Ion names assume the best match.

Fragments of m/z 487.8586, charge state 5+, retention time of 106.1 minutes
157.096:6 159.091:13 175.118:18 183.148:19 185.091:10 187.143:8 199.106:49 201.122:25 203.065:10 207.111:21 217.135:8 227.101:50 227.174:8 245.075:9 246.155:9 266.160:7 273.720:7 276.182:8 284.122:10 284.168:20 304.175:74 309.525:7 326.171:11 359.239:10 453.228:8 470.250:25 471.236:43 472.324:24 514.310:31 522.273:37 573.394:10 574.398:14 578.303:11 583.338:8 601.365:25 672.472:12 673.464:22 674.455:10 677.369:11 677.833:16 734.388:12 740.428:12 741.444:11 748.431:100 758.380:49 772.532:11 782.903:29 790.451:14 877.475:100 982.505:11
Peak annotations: y2 +HK (284.168), y4 +WL (583.338), y8 (982.505), y11^2 +DEK (677.833), y12^2 +L (734.388), y13^2 +P (782.903), y13^3 (522.273), b2 +RF (304.175), b3^2 +P (201.122), b4 +L (514.310), b6 +ED (758.380), y2-H2O (266.160), a2 (276.182), DIP internal (326.171), W immonium (159.091)
Putative peptide: RFPLEDIPLDEKEAAQWLHK (98%)
Chemical formula: C112H171N29O32; Bond coverage: 10 of 19; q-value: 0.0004; From protein: 1-acyl-sn-glycerol-3-phosphate acyltransferase gamma (AGPAT3, Q9NRZ7); Location: 257-276; Organism: Homo sapiens; Precursor neutral mass: 2434.257 Da

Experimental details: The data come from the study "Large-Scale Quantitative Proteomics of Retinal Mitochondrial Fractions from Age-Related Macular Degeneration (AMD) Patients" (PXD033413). Sample species: Homo sapiens. Sample conditions: material: retinal pigment epithelium, organelle-enriched fraction; clinical group: no AMD (Minnesota Grading System stage 1). Proteins were cut into peptides with trypsin. Instrument: Orbitrap Fusion Lumos.